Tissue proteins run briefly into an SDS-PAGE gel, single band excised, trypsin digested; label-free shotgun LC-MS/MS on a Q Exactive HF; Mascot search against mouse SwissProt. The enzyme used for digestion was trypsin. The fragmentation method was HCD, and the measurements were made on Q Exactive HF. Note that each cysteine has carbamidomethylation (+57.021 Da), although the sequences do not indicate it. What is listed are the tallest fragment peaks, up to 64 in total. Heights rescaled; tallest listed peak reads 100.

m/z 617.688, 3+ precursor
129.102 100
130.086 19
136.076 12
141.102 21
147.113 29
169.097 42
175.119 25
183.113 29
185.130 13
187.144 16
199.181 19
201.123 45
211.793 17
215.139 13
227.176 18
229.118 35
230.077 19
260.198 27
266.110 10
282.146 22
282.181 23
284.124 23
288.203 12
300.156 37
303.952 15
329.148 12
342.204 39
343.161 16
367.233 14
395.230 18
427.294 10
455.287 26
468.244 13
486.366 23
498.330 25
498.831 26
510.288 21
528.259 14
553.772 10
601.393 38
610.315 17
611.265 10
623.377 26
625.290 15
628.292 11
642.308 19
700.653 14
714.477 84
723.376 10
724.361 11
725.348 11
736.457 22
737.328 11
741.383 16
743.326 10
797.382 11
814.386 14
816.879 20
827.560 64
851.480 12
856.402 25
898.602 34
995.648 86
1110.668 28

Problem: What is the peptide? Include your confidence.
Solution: EVALDNVDPAILDLIIK (secure)

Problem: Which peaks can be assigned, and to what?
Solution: 129.102 = y(1)-H2O; 130.086 = y(1)-NH3; 141.102 = PA-CO internal; 147.113 = y(1); 169.097 = PA internal; 185.130 = AL internal; 187.144 = y(3) 2+; 199.181 = IL-CO internal; 201.123 = a(2); 227.176 = IL internal; 229.118 = b(2); 230.077 = DN internal; 260.198 = y(2); 282.146 = b(3)-H2O; 282.181 = PAI internal; 284.124 = DPA internal; 300.156 = b(3); 329.148 = DNV internal; 342.204 = ILD internal; 343.161 = LDN internal; 395.230 = b(4)-H2O; 455.287 = ILDL internal; 486.366 = y(4); 498.330 = y(9) 2+; 498.831 = y(9) 2+ M+1; 528.259 = b(5); 601.393 = y(5); 623.377 = PAILDL internal; 625.290 = b(6)-NH3; 642.308 = b(6); 714.477 = y(6); 723.376 = b(7)-H2O; 724.361 = b(7)-NH3; 741.383 = b(7); 827.560 = y(7); 856.402 = b(8); 898.602 = y(8); 995.648 = y(9); 1110.668 = y(10)

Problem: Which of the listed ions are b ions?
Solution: b2, b3, b5, b6, b7 and b8.